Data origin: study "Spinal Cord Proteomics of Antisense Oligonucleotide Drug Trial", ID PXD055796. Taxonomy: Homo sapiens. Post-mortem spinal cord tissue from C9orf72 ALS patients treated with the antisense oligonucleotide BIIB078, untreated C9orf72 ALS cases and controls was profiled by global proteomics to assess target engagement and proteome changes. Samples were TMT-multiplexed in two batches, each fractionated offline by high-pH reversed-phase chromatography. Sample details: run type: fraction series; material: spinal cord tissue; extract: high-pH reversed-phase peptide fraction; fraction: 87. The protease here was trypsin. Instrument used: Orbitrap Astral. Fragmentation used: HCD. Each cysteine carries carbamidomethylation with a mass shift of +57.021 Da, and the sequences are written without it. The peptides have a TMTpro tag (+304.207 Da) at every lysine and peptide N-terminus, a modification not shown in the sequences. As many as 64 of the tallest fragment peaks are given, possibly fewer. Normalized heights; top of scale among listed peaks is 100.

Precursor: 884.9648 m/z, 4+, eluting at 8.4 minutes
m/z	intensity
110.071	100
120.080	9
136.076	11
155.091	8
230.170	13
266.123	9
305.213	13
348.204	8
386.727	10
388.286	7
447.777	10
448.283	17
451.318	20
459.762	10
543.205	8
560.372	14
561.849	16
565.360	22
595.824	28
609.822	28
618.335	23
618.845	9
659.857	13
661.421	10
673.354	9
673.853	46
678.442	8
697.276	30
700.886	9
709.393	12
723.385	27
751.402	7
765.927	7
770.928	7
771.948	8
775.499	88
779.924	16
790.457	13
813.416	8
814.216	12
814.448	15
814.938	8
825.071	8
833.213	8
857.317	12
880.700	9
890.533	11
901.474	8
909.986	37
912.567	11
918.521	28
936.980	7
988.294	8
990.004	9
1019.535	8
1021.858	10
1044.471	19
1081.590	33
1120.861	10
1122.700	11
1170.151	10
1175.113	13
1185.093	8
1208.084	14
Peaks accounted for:
  451.318 y(1) +K
  565.360 y(2) +N
  678.442 y(3) +L
  775.499 y(4) +P
  912.567 y(5) +H
  1122.700 y(7) +PL
  561.849 y(7)^2
  909.986 y(14)^2
  990.004 y(15)^2 +C
  560.372 b(3) +LAA
  661.421 b(4) +T
  790.457 b(5) +E
  918.521 b(6) +Q
  1081.590 b(7) +Y
  609.822 b(8)^2 +H
  673.853 b(9)^2 +Q
  723.385 b(10)^2 +V
  779.924 b(11)^2 +L
  936.980 b(14)^2 +CPG
  1208.084 b(19)^2
  901.474 y(14)-NH3^2
  770.928 b(11)-H2O^2
  880.700 parent-NH3^4
  266.123 HQ internal
  348.204 PLH internal
  543.205 PSQDD internal
  110.071 Imm-H
  136.076 Imm-Y
  305.213 whole tag
First choice: LAATEQYHQVLCPGPSQDDPLHPLNK
Match confidence: secure
Molecular formula: C144[13C]14H248N38[15N]4O47S | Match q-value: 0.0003 | Protein's organism: Homo sapiens | Measured neutral mass: 3535.830 Da